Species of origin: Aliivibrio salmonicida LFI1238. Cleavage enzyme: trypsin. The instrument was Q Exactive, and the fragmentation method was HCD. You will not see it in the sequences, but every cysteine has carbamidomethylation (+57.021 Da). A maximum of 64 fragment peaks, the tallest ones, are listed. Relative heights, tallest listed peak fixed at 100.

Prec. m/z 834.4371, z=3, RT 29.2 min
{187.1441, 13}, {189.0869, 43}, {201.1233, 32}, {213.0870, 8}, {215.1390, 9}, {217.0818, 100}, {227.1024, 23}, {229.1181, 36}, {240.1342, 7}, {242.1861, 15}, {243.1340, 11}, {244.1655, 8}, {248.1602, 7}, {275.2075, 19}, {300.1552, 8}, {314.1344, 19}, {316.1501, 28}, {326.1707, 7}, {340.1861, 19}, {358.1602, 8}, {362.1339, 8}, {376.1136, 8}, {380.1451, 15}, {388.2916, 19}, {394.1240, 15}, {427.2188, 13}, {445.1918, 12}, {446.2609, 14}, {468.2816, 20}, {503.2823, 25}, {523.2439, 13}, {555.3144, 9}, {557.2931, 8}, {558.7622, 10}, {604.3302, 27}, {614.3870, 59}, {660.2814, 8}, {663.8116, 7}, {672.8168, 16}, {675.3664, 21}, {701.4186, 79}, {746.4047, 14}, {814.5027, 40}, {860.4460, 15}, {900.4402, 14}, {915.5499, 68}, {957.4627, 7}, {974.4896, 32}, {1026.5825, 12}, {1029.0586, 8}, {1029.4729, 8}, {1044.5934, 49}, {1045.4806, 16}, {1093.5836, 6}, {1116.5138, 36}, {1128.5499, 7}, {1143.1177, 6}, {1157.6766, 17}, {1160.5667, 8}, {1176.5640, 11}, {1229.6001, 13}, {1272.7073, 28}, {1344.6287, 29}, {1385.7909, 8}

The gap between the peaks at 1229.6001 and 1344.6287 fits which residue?
The spacing comes out at 115.0286. That corresponds to aspartate (D), residue mass 115.0269.

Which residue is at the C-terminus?
Lysine, K.

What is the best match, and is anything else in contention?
{"SEVENTQKEAIDLETISPELKK": "99%"}

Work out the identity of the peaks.
275.2075 = y2 | 388.2916 = y3 | 614.3870 = y5 | 701.4186 = y6 | 814.5027 = y7 | 915.5499 = y8 | 1044.5934 = y9 | 1157.6766 = y10 | 1272.7073 = y11 | 1385.7909 = y12 | 1029.0586 = y18++ | 1093.5836 = y19++ | 1143.1177 = y20++ | 217.0818 = b2 | 316.1501 = b3 | 445.1918 = b4 | 660.2814 = b6 | 1045.4806 = b9 | 523.2439 = b9++ | 1116.5138 = b10 | 558.7622 = b10++ | 1229.6001 = b11 | 1344.6287 = b12 | 672.8168 = b12++ | 1026.5825 = y9-H2O | 663.8116 = b12-H2O++ | 189.0869 = a2 | 187.1441 = int TI-CO | 201.1233 = int IS | 215.1390 = int TI | 227.1024 = int PE | 229.1181 = int EV | 242.1861 = int LK | 243.1340 = int LE | 300.1552 = int AID | 314.1344 = int SPE | 340.1861 = int PEL | 358.1602 = int EVE | 427.2188 = int ISPE | 468.2816 = int PELK

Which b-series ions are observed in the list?
b2, b3, b4, b6, b9, b10, b11 and b12.